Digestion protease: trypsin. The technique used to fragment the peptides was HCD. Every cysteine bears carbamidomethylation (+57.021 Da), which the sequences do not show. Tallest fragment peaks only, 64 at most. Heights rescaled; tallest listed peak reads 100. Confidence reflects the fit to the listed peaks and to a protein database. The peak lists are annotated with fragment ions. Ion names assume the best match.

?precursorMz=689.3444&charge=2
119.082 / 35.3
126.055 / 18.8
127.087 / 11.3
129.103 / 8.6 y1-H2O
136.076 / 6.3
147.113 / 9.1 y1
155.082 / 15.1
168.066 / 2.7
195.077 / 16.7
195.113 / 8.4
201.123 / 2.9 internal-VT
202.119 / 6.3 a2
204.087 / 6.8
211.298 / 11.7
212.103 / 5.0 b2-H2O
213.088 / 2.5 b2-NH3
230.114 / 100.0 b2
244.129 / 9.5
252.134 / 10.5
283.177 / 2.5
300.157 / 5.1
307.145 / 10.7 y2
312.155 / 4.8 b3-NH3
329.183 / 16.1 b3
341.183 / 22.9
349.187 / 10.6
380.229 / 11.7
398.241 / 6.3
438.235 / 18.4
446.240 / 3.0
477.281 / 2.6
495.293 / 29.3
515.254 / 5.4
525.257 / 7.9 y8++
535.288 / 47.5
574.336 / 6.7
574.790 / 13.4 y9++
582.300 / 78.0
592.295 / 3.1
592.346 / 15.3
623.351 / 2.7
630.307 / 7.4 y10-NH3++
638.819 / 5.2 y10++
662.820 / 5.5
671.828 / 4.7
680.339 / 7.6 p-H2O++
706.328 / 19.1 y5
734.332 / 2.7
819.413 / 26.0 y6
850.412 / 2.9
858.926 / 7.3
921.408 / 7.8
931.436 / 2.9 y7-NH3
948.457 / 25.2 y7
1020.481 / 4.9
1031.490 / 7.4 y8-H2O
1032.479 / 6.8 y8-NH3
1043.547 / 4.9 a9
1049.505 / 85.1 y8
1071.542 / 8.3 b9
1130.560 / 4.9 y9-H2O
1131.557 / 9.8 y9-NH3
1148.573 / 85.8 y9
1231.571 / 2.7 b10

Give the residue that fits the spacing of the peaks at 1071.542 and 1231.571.
The spacing of 160.029 matches cysteine (C) with carbamidomethylation, whose residue mass is 160.031.

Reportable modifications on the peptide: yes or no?
No modifications to list.

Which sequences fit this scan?
TQVTELNRECK [secure]

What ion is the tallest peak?
m/z 230.114: b2, the first 2 residues (TQ), charge 1+.

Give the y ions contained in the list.
y1, y2, y5, y6, y7, y8, y9 and y10.

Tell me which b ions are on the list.
b2, b3, b9 and b10.